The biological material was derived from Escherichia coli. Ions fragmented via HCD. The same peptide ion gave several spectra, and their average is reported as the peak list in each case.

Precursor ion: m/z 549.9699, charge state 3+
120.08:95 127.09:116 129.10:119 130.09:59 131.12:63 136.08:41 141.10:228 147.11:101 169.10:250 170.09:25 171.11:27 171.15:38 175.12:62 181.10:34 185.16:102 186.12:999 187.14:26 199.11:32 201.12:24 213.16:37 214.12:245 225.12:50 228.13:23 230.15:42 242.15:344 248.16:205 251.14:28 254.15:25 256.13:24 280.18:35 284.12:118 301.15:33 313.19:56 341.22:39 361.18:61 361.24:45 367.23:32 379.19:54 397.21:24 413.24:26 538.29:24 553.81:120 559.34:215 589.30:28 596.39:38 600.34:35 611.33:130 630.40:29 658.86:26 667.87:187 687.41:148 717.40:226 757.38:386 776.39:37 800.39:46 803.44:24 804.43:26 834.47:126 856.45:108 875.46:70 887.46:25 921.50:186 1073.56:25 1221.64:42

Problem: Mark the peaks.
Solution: 147.11 (y1 +K), 248.16 (y2 +T), 361.24 (y3 +I), 559.34 (y5 +PT), 280.18 (y5++), 687.41 (y7 +GA), 834.47 (y8 +F), 921.50 (y9 +S), 214.12 (b2 +NV), 313.19 (b3 +V), 129.10 (y1-H2O), 130.09 (y1-NH3), 230.15 (y2-H2O), 538.29 (b5-NH3), 186.12 (a2), 141.10 (int AP-CO), 169.10 (int AP), 171.11 (int PT-CO), 181.10 (int PT-H2O), 185.16 (int VL-CO), 199.11 (int PT), 213.16 (int VL), 413.24 (int PTIT), 120.08 (immonium F)

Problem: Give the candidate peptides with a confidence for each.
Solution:
1) NVVLEK[Carboxy]SFGAPTITK (confidence 0.99)

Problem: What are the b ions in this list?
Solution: b2 and b3.

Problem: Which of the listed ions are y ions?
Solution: y1, y2, y3, y5, y7, y8 and y9.